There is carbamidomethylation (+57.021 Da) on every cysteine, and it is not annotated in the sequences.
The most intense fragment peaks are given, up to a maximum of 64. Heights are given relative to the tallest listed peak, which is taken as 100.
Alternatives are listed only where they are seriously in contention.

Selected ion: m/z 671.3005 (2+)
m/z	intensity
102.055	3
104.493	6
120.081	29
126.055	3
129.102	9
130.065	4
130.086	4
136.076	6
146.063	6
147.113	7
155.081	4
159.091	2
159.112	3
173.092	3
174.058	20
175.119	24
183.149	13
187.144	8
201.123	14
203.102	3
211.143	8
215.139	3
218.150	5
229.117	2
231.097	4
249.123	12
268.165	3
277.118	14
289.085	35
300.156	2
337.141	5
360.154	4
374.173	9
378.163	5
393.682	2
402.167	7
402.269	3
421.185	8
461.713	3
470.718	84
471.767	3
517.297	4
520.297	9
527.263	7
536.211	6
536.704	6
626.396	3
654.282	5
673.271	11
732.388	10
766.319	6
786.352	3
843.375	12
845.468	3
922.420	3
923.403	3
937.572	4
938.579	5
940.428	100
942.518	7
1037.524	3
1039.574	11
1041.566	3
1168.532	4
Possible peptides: {"(ac)-MDIPGLHDMDR": "99%"}
Modifications: acetylation on the N-terminus; Formula: C55H88N16O19S2; Intensity explained: 64%; Cleavages seen: 9 of 10; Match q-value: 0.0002; Neutral mass: 1340.586 Da; Order not fixed by the main ion series: M9-D10
Matched peaks: 175.119 y1 | 421.185 y3 | 536.211 y4 | 673.271 y5 | 337.141 y5^2 | 786.352 y6 | 393.682 y6^2 | 843.375 y7 | 940.428 y8 | 470.718 y8^2 | 527.263 y9^2 | 1168.532 y10 | 174.058 b1 | 289.085 b2 | 402.167 b3 | 922.420 y8-H2O | 923.403 y8-NH3 | 461.713 y8-H2O^2 | 146.063 a1 | 374.173 a3 | 155.081 int(PG) | 183.149 int(IP-CO) | 201.123 int(DI-CO) | 211.143 int(IP) | 229.117 int(DI) | 268.165 int(IPG)

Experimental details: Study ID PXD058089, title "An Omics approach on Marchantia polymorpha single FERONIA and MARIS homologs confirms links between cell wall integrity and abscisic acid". This one is from Marchantia polymorpha. The study compares Marchantia polymorpha knock-down mutants of the FERONIA homolog (Mpfer-1) and the MARIS homolog (Mpmri-1) with wild-type Tak-1 and Tak-2 by transcriptomics and proteomics. It asks how these cell wall integrity components regulate defense and abscisic acid responses. Digestion was done with trypsin. Instrument and fragmentation method: Q Exactive Plus, HCD.